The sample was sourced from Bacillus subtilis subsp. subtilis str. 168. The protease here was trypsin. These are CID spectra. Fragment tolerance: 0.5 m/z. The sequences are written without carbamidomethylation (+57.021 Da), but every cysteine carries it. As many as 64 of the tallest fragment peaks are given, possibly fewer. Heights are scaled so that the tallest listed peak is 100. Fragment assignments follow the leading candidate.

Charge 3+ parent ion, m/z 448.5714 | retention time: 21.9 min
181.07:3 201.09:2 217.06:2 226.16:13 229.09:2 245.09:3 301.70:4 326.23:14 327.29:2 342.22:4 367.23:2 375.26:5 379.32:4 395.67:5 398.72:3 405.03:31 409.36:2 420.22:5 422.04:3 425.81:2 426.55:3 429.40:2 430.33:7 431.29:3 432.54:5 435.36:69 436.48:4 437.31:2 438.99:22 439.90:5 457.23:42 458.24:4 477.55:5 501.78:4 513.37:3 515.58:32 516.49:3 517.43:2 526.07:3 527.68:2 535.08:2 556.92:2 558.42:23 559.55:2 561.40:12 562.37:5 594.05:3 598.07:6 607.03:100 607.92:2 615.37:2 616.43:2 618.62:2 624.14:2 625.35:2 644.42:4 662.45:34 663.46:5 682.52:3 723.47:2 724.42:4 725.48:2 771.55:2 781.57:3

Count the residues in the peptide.
Residues: 12.

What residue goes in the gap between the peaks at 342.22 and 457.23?
They sit 115.01 apart, and that matches aspartate (D) (residue mass 115.03).

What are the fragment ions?
607.03 [y11++], 435.36 [y8-H2O++], 457.23 [b4+], 662.45 [y6+], 405.03 [y11+++], 558.42 [y10++], 561.40 [y5+], 562.37 [y5+ 13C], 663.46 [y6+ 13C], 375.26 [y3+], 458.24 [b4+ 13C], 342.22 [b3+], 682.52 [b6+], 229.09 [b2+]

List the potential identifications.
MPLDPKTGEVTR
Estimated probability: 99%

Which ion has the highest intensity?
m/z 607.03 corresponds to y11++, i.e. the last 11 residues (PLDPKTGEVTR), charge 2+.

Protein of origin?
Large ribosomal subunit protein uL24 (rplX, P0CI78), residues 69 to 80.

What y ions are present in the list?
y3, y5, y6, y10 and y11.